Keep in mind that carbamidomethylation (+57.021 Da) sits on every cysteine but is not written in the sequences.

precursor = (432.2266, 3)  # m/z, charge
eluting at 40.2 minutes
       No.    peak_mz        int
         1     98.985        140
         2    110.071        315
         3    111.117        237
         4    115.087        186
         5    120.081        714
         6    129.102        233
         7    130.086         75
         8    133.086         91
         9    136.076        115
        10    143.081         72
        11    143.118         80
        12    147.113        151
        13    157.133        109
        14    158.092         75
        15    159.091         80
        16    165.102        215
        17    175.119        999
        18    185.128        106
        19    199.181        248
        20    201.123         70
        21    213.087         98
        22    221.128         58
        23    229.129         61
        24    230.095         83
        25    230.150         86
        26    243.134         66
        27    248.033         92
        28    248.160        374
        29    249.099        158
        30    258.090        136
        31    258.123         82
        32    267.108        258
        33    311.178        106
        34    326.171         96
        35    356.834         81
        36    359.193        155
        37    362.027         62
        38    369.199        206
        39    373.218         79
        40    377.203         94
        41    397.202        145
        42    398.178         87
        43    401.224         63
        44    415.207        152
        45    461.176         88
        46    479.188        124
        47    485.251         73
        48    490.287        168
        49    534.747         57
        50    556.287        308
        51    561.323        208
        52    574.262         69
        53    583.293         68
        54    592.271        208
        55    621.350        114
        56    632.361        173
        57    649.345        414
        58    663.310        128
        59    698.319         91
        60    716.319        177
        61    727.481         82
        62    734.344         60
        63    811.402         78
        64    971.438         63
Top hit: EHPDLAAALETK
How sure: firm, 99%
Modified residues: none | Molecular formula: C56H91N15O20 | Matched intensity: 32% | Backbone bonds with an ion: 9 of 11 | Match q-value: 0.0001 | Protein match: Protein RecA (recA, Q2RJJ6) | Order taken from the database: E1-H2, P3-D4
Interpreted peaks:
- imm. H, 110.07
- y1-H2O, 129.10
- y1-NH3, 130.09
- y1, 147.11
- y2-H2O, 230.15
- y2, 248.16
- b2-H2O, 249.10
- b2, 267.11
- internal PDL, 326.17
- y3-H2O, 359.19
- y3, 377.20
- b4-H2O, 461.18
- b4, 479.19
- y4, 490.29
- y5, 561.32
- b5-H2O, 574.26
- b5, 592.27
- y6, 632.36
- b6, 663.31
- b7, 734.34

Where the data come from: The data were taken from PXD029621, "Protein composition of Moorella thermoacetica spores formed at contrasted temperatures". This one is from Moorella thermoacetica ATCC 39073. The sample: strain: ATCC 39073; material: spores; treatment: sporulation at 55 °C; medium: meat liver agar; extract: total spore protein extract. The peptides come from proteins digested with trypsin. The fragmentation method was HCD, and the measurements were made on Exactive Plus.